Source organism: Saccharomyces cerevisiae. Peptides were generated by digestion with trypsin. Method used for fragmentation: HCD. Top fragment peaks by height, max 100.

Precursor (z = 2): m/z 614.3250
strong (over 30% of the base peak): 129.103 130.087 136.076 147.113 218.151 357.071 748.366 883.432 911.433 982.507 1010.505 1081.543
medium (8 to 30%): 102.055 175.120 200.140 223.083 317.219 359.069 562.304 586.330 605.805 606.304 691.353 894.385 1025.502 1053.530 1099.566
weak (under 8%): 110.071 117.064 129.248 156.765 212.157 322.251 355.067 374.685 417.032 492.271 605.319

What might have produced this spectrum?
RIYEEGYVAK [99%]

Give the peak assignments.
y(1) 147.113; y(2) 218.151; y(3) 317.219; b(4) 562.304; b(5) 691.353; b(6) 748.366; b(6)^2 374.685; b(7) 911.433; b(8) 1010.505; b(9) 1081.543; y(1)-18 129.103; y(1)-17 130.087; y(2)-18 200.140; y(9)-18 1053.530; b(7)-17 894.385; a(7) 883.432; a(8) 982.507; precursor-18^2 605.319; precursor-17^2 605.805; imm. E 102.055; imm. Y 136.076; precursor-17^2 13C 606.304

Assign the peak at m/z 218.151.
m/z 218.151 is identified as y(2), representing the last 2 residues (AK), charge 1+.